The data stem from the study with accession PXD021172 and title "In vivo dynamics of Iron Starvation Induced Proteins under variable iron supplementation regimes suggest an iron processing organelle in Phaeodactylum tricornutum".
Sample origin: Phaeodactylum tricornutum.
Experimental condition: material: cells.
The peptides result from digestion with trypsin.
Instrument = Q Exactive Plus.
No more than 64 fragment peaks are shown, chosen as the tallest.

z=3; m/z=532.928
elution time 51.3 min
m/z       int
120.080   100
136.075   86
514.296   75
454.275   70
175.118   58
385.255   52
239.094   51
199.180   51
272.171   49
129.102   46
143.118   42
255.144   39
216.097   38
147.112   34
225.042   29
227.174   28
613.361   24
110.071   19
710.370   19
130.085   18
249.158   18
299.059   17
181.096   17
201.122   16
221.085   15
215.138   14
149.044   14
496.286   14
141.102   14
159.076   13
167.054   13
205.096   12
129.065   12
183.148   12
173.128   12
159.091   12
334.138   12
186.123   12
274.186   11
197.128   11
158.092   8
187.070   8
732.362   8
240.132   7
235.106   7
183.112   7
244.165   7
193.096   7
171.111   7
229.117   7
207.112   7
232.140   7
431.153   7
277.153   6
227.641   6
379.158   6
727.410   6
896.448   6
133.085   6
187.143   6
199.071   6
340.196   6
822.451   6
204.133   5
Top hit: TNYSFADANVEIPR 0.99
PTMs: none; Calculated monoisotopic mass: 1595.7580 Da; Cleavages seen: 8 of 13; Protein's organism: Phaeodactylum tricornutum
Fragment assignments: y1 (175.118), y2 (272.171), y3 (385.255), y4 (514.296), y5 (613.361), y6 (727.410), b2 (216.097), b3 (379.158), y1-NH3 (158.092), y2-NH3 (255.144), y4-H2O (496.286), y8-NH3 (896.448), b2-NH3 (199.071), internal-AD-CO (159.076), internal-AD (187.070), internal-VE-CO (201.122), internal-SF-CO (207.112), internal-VE (229.117), internal-SF (235.106), internal-FAD (334.138), immonium F (120.080), immonium Y (136.075)